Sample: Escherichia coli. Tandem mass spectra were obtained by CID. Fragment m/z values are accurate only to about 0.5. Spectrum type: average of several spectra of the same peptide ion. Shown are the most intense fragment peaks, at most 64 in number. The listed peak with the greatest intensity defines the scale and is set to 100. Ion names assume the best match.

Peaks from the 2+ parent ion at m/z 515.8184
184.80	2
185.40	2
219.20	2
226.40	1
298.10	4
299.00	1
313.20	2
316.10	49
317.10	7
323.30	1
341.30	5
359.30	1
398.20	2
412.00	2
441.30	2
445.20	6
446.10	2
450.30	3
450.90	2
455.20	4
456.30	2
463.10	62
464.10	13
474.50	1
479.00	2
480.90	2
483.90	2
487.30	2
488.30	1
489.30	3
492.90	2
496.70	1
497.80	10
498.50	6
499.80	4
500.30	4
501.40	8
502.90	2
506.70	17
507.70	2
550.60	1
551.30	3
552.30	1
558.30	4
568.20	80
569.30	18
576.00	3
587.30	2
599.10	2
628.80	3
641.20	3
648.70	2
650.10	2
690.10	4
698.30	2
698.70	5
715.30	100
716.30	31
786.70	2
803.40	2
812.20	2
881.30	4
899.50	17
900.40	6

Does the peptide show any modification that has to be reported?
Nope.

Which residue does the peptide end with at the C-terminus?
Leucine or isoleucine (L/I)

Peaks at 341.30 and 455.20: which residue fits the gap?
The two peaks differ by 113.90; this matches asparagine (N), residue mass 114.04.

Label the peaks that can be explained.
y3-18 (298.10) | y3 (316.10) | b3 (341.30) | y4-18 (445.20) | y4-18 13C (446.10) | b4 (455.20) | b4 13C (456.30) | y4 (463.10) | y4 13C (464.10) | parent-18(2+) (506.70) | b5-17 (551.30) | y5-18 (558.30) | b5 (568.20) | b5 13C (569.30) | b6 (715.30) | b6 13C (716.30) | b8-18 (881.30) | b8 (899.50) | b8 13C (900.40)

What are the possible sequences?
KVLNIFPSI
Est. probability: 99%
Alternative assignments: none found

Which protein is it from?
Thiol peroxidase (tpx, P0A862), residues 48 to 56.